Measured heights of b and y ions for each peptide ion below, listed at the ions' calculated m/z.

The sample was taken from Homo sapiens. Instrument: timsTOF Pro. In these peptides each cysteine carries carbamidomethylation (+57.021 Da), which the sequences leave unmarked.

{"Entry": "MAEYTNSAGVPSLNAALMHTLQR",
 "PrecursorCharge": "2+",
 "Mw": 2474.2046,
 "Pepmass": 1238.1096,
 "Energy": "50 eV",
 "peaks": [[495.191, 418, "b4"], [596.238, 272, "b5"], [785.409, 654, "y6"], [898.493, 736, "y7"], [925.372, 699, "b9"], [1024.440, 563, "b10"], [1121.493, 999, "b11"], [1451.779, 808, "y13"], [1607.869, 309, "y15"]]}

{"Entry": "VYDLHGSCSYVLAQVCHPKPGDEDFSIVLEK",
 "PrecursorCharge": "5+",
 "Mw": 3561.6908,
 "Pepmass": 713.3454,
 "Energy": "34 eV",
 "peaks": [[628.309, 783, "b5"], [688.424, 690, "y6"], [835.492, 639, "y7"], [855.938, 999, "y15++"], [1019.425, 783, "b9"], [1049.517, 896, "y18++"], [1182.488, 886, "b10"], [1348.663, 824, "y12"]]}

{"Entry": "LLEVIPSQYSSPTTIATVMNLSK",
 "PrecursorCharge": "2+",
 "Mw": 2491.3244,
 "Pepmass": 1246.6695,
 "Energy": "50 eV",
 "peaks": [[356.218, 536, "b3"], [455.286, 545, "b4"], [461.272, 265, "y4"], [568.370, 999, "b5"], [592.312, 434, "y5"], [665.423, 410, "b6"], [752.455, 304, "b7"], [792.428, 280, "y7"], [863.466, 507, "y8"], [880.514, 338, "b8"], [1043.577, 323, "b9"], [1077.597, 314, "y10"], [1130.609, 130, "b10"], [1217.641, 386, "b11"], [1275.698, 251, "y12"], [1362.730, 140, "y13"], [1449.762, 319, "y14"], [1612.825, 106, "y15"]]}

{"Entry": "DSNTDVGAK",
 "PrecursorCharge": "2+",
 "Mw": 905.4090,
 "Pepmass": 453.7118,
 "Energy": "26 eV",
 "peaks": [[275.171, 629, "y3"], [374.240, 611, "y4"], [489.267, 860, "y5"], [590.314, 833, "y6"], [704.357, 999, "y7"], [791.389, 768, "y8"]]}

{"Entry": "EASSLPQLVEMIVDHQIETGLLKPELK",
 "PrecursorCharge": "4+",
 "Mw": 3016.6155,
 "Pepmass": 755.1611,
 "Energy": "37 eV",
 "peaks": [[260.197, 709, "y2"], [288.119, 415, "b3"], [375.151, 603, "b4"], [420.781, 676, "y7++"], [449.292, 709, "y8++"], [486.292, 999, "y4"], [488.235, 198, "b5"], [564.337, 265, "y10++"], [614.387, 174, "y5"], [684.909, 125, "y12++"], [713.346, 227, "b7"], [727.471, 405, "y6"], [753.438, 405, "y13++"], [810.951, 782, "y14++"], [825.414, 43, "b15++"], [826.430, 111, "b8"], [840.555, 459, "y7"], [860.486, 512, "y15++"], [897.577, 627, "y8"], [917.028, 849, "y16++"], [982.548, 599, "y17++"], [998.624, 517, "y9"], [1047.069, 555, "y18++"], [1096.603, 488, "y19++"], [1127.667, 454, "y10"], [1153.145, 338, "y20++"], [1240.751, 584, "y11"], [1368.810, 53, "y12"], [1505.869, 265, "y13"]]}

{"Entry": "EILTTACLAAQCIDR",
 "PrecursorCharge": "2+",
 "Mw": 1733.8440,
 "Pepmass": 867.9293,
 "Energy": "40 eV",
 "peaks": [[457.266, 842, "b4"], [563.261, 547, "y4"], [629.350, 339, "b6"], [691.319, 400, "y5"], [762.356, 808, "y6"], [789.381, 504, "b7"], [833.393, 426, "y7"], [946.477, 851, "y8"], [1106.508, 999, "y9"], [1177.545, 191, "y10"], [1379.641, 182, "y12"]]}

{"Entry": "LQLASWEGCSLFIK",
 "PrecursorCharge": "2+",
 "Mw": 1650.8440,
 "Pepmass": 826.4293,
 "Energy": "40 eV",
 "peaks": [[242.150, 868, "b2"], [355.234, 418, "b3"], [407.265, 679, "y3"], [426.271, 688, "b4"], [513.303, 393, "b5"], [607.381, 639, "y5"], [699.382, 360, "b6"], [767.412, 811, "y6"], [824.433, 999, "y7"], [828.425, 442, "b7"], [953.476, 770, "y8"], [1132.509, 450, "b10"], [1139.555, 565, "y9"], [1226.587, 794, "y10"], [1245.593, 393, "b11"], [1297.625, 573, "y11"], [1410.709, 581, "y12"]]}

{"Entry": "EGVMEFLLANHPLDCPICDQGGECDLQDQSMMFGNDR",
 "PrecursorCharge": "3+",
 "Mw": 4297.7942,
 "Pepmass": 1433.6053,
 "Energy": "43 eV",
 "peaks": [[461.210, 999, "y4"], [608.279, 416, "y5"], [693.291, 513, "b6"], [739.319, 527, "y6"], [990.496, 326, "b9"], [1104.539, 465, "b10"], [1200.477, 180, "y10"], [1287.012, 520, "y22++"], [1607.683, 500, "b28++"]]}